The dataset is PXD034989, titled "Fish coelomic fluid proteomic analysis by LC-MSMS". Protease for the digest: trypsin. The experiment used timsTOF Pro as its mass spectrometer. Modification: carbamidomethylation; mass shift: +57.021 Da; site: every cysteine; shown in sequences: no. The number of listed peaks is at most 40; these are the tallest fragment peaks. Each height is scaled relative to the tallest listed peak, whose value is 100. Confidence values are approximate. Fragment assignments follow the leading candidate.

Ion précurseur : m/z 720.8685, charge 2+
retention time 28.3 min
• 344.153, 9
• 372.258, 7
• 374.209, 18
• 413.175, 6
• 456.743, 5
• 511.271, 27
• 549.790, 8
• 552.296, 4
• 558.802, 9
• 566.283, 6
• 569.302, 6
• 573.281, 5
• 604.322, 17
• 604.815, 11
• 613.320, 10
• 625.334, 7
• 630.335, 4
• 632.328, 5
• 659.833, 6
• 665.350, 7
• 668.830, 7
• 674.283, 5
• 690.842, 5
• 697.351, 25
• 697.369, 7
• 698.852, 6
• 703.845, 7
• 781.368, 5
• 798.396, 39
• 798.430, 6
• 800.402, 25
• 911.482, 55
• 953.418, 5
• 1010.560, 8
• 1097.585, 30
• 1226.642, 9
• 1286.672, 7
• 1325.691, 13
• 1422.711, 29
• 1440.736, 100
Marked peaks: 374.209 (y3), 511.271 (y4), 697.351 (y5), 798.396 (y6), 911.482 (y7), 1010.560 (y8), 1097.585 (y9), 613.320 (y10²⁺), 344.153 (b3), 781.368 (y6-NH3), 604.322 (y10-H2O²⁺), 604.815 (y10-NH3²⁺), 413.175 (b4-H2O), 625.334 (b6-H2O), 1440.736 (prec)
Sequence: NTQSVLTWHQAR, 99%
Modifications: none | Formula: C62H97N21O19 | Calculated mass: 1439.7270 Da | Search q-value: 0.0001 | Observed mass: 1439.722 Da